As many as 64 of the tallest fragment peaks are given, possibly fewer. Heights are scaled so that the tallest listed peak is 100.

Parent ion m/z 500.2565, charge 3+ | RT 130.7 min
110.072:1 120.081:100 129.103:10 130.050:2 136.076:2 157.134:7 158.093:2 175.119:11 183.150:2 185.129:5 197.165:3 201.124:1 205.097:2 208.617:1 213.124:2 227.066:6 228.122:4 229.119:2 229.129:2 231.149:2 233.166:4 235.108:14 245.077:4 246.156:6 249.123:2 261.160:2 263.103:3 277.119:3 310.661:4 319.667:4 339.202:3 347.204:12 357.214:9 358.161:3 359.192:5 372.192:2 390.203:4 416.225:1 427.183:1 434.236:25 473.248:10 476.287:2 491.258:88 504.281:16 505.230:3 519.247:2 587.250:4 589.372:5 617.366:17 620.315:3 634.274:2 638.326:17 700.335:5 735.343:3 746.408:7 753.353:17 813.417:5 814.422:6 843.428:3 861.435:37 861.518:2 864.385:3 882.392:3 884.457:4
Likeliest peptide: KVEFLEDFGSTAR (99%)
Chemical formula: C67H103N17O22
Precursor mass error: +0.9 ppm
Cleavages seen: 10 of 12
Order not fixed by the main ion series: K1-E3
Peak labels:
m/z 120.08: imm. F
m/z 158.09: y1-NH3
m/z 175.12: y1
m/z 201.12: internal VE-CO
m/z 205.10: internal FG
m/z 208.62: y4-H2O 2+
m/z 227.07: internal ED-H2O
m/z 229.12: internal VE
m/z 229.13: y2-NH3
m/z 233.17: internal FL-CO
m/z 235.11: internal DF-CO
m/z 245.08: internal ED
m/z 246.16: y2
m/z 249.12: internal EF-CO
m/z 261.16: internal FL
m/z 263.10: internal DF
m/z 277.12: internal EF
m/z 310.66: y6-H2O 2+
m/z 319.67: y6 2+
m/z 339.20: b3-H2O
m/z 347.20: y3
m/z 357.21: b3
m/z 358.16: internal LED
m/z 372.19: internal EFL-H2O
m/z 390.20: internal EFL
m/z 416.23: y4-H2O
m/z 434.24: y4
m/z 473.25: y5-H2O
m/z 476.29: a4
m/z 491.26: y5
m/z 504.28: b4
m/z 505.23: internal FLED
m/z 519.25: internal EFLE
m/z 589.37: a5
m/z 617.37: b5
m/z 620.32: y6-H2O
m/z 638.33: y6
m/z 735.34: y7-H2O
m/z 746.41: b6
m/z 753.35: y7
m/z 843.43: b7-H2O
m/z 861.44: b7
m/z 864.39: y8-H2O
m/z 882.39: y8

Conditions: The biological material was derived from Drosophila melanogaster. The sample: strain: S2R+; material: cells; genotype: control knockdown (lacZ dsRNA). The protease here was trypsin. Mass spectrometer Q Exactive Plus, fragmentation HCD.